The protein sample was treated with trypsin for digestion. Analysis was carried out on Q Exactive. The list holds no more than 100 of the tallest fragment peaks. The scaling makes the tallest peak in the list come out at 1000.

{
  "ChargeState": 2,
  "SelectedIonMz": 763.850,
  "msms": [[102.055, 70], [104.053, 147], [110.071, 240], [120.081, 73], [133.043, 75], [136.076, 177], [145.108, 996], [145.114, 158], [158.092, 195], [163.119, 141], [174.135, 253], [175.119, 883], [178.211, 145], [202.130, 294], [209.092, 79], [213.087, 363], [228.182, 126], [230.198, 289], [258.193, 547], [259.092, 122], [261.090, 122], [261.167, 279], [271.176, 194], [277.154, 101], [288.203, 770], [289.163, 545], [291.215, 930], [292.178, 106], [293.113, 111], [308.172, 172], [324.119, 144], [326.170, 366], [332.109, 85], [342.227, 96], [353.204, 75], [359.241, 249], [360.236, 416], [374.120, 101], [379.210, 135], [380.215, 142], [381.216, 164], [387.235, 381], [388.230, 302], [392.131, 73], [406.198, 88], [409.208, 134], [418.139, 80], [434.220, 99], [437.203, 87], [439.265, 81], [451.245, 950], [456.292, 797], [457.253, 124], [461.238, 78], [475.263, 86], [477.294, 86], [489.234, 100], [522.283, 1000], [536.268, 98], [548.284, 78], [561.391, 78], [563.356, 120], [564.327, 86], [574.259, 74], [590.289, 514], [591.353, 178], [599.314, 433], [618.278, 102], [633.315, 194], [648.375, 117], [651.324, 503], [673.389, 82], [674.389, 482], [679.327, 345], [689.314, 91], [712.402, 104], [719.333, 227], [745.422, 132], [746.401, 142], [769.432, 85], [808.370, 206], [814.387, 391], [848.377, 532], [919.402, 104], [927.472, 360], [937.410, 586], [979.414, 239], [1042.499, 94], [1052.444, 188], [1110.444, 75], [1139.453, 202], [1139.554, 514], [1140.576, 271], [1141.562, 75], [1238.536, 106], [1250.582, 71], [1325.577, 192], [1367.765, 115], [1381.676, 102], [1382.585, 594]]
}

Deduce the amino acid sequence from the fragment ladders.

Precursor m/z 763.850 at 2+ works out to 1525.685 Da neutral mass.

We read the y series from the C-terminus, starting from water plus a proton (19.018):
y1 175.119: +156.101 = R
y2 288.203: +113.084 = L/I
y4 548.284: +260.081 = a mass that would fit E + M
y5 679.327: +131.043 = M
y6 808.370: +129.043 = E
y7 937.410: +129.040 = E
y8 1052.444: +115.034 = D
y ion 1238.536: +186.092 = a mass that would fit W, or S + V
y ion 1325.577: +87.041 = S
The whole peptide (MH+) lies 201.12 above the last y ion, matching G with the terminal +144.10

b fragments, read from the N-terminus, starting with one proton (1.007):
b1 202.130: +201.123 = G with the terminal +144.10
b2 289.163: +87.033 = S
b3 388.230: +99.067 = V
b4 475.263: +87.033 = S
b5 590.289: +115.026 = D
b6 719.333: +129.044 = E
b7 848.377: +129.044 = E
b8 979.414: +131.037 = M
b9 1110.444: +131.030 = M
What remains between the final b ion and the whole peptide (MH+, less water)? 398.24 = a gap (residues unknown)

Between the cleavages of b 1110.444 and y 288.203, by the precursor mass: 129.05 = E

Calculated mass 1525.687 Da; matched peptide [+144.1021]-GSVSDEEMMELR. The steps do not tell L from I, so the letters chosen there are not shown by the ladders.

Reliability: 0.99
Labelled peaks: 145.108 cleaved tag; 175.119 y1; 288.203 y2; 937.410 y7; 289.163 b2; 848.377 b7; 590.289 b5; 360.236 a3; 679.327 y5; 388.230 b3; 202.130 b1; 261.167 a2; 174.135 a1; 979.414 b8; 719.333 b6; 808.370 y6; 158.092 y1-NH3; 271.176 y2-NH3; 1325.577 y11; 1052.444 y8; 104.053 imm M; 457.253 b4-H2O; 1238.536 y10; 919.402 y7-H2O; 374.120 internal-DEE; 475.263 b4; 332.109 internal-SDE; 548.284 y4; 1110.444 b9; 392.131 internal-EMM; 102.055 imm E